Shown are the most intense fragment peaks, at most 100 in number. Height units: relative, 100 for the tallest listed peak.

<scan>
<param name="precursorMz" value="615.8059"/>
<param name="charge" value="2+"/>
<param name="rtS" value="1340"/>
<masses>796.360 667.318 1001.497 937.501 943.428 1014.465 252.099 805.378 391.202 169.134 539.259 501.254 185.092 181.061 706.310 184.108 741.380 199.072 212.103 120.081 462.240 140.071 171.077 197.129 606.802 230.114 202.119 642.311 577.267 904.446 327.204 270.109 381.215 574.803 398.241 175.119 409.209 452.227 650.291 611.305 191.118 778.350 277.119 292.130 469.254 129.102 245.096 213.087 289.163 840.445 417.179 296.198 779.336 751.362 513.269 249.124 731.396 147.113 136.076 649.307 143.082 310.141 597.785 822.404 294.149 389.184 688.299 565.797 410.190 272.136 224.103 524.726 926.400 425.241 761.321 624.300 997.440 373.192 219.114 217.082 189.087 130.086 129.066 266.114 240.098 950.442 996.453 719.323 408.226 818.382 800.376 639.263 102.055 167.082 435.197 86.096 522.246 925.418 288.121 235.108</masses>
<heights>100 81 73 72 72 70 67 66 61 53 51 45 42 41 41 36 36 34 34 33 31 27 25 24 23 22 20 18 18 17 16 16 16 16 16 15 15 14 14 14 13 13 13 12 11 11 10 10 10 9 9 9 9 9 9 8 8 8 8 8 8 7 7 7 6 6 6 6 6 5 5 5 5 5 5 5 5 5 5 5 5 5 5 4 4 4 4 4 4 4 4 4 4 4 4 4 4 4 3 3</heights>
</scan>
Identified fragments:
y1: 147.11
y2: 294.15
y3: 391.20
y4: 462.24
y5: 577.27
y6: 706.31
y7: 805.38
y8: 904.45
y9: 1001.50
y9++: 501.25
b2: 230.11
y1-H2O: 129.10
y1-NH3: 130.09
y2-NH3: 277.12
y3-CH4SO: 327.20
y3-H2O: 373.19
y4-CH4SO: 398.24
y5-CH4SO: 513.27
y6-CH4SO: 642.31
y6-H2O: 688.30
y7-CH4SO: 741.38
y8-CH4SO: 840.45
y9-CH4SO: 937.50
y9-CH4SO++: 469.25
b2-H2O: 212.10
b2-NH3: 213.09
b3-NH3: 310.14
b4-H2O: 408.23
b4-NH3: 409.21
b7-H2O: 751.36
b8-H2O: 822.40
a2: 202.12
precursor-H2O++: 606.80
int(PVV): 296.20
int(PVVE): 425.24
int(PVVEDA): 611.31
imm E: 102.06
Best hit: QTPVVEDAPM(+15.99)K (99%)
Calculated monoisotopic mass: 1229.5962 Da; Mass error: +0.9 ppm; Share of listed intensity explained: 41%; Backbone bonds with an ion: 9 of 10; Protein match: Uncharacterized protein ycf33 (KIW84_040090, A0A9D4X645); Protein positions: 51-61; Taxon: Pisum sativum; Observed mass: 1229.597 Da

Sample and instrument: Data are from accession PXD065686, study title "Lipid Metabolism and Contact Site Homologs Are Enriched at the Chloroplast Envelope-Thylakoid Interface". The sample derives from Lathyrus oleraceus. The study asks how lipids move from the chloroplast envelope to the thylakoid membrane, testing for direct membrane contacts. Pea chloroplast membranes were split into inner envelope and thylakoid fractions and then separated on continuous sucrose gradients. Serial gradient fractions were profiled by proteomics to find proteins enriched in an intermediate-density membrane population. Peptides were produced with trypsin as the protease. The instrument in this experiment was Orbitrap Eclipse.